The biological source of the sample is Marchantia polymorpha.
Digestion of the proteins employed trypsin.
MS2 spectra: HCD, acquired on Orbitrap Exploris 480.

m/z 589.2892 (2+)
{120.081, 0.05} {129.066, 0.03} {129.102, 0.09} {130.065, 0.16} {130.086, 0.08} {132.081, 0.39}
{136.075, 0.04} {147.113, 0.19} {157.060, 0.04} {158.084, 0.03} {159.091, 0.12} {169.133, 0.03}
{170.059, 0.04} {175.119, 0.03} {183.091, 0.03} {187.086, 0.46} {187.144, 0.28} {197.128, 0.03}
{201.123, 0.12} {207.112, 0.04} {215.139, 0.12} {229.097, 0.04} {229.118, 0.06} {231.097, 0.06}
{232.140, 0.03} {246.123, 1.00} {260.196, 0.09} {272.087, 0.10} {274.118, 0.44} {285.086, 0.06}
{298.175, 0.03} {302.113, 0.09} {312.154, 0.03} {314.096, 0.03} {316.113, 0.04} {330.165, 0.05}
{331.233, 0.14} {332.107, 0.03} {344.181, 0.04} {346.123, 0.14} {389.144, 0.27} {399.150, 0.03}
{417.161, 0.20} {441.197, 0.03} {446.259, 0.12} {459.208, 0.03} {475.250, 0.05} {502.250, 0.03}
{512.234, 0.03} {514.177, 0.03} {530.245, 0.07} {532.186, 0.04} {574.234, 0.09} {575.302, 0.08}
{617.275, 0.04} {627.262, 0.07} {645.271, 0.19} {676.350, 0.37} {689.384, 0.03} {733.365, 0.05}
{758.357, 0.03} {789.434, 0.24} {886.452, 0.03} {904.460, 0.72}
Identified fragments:
129.102: y(1)-H2O
130.086: y(1)-NH3
147.113: y(1)
159.091: imm. W
187.144: int IT-CO
197.128: int IT-H2O
201.123: int DI-CO
215.139: int IT
229.118: int DI
231.097: int TE
246.123: a(2)
260.196: y(2)
274.118: b(2)
302.113: int WD
316.113: int EDA
330.165: y(6)-NH3(2+)
331.233: y(3)
344.181: int ITE
346.123: int TED
389.144: b(3)
417.161: int TEDA
446.259: y(4)
459.208: int DITE
575.302: y(5)
676.350: y(6)
789.434: y(7)
886.452: y(8)-H2O
904.460: y(8)
Rank 1: SWDITEDAIK (99%)
Modified residues: none
Monoisotopic mass: 1176.5663 Da
Mass error: -2.1 ppm
Share of listed intensity explained: 67%
Bonds covered: 8 of 9
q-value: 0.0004
Protein match: Uncharacterized protein (AXG93_4831s1400, A0A176W8N4)
Organism: Marchantia polymorpha
Peptide ends: one end was not made by the enzyme